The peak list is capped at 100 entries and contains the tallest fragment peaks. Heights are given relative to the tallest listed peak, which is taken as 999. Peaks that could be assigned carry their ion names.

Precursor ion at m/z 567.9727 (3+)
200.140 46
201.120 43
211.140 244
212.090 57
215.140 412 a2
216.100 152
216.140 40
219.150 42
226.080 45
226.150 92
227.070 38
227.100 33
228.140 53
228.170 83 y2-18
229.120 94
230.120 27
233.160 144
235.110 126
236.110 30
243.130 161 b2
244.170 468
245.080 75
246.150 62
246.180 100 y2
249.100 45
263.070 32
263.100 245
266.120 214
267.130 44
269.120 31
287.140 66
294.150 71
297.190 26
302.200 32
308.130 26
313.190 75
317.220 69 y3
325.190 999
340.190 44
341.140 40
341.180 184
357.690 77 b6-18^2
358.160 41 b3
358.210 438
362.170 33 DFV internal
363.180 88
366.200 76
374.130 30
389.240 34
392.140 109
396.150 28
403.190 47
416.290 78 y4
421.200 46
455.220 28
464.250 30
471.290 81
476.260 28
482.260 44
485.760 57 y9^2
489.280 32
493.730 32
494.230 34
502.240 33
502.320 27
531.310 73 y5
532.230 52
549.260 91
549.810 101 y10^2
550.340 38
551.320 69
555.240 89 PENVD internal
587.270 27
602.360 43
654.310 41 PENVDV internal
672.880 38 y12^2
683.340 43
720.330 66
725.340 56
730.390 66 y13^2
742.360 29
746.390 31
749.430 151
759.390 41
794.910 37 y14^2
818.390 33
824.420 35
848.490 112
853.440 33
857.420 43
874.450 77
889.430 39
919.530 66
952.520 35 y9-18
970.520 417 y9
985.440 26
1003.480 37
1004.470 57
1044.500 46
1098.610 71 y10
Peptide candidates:
* LEDFVKPENVDVAVK, 0.99
Monoisotopic mass: 1700.8985 Da | Explained intensity: 24% | Bonds covered: 9 of 14 | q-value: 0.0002 | Protein match: Squalene synthase (Fdft1, Q02769) | Location: 243-257

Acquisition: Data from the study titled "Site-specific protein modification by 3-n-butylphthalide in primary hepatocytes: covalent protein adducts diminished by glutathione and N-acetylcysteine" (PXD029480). The sample was sourced from Rattus norvegicus. Digestion protease: trypsin. Analysis was carried out on Q Exactive HF-X.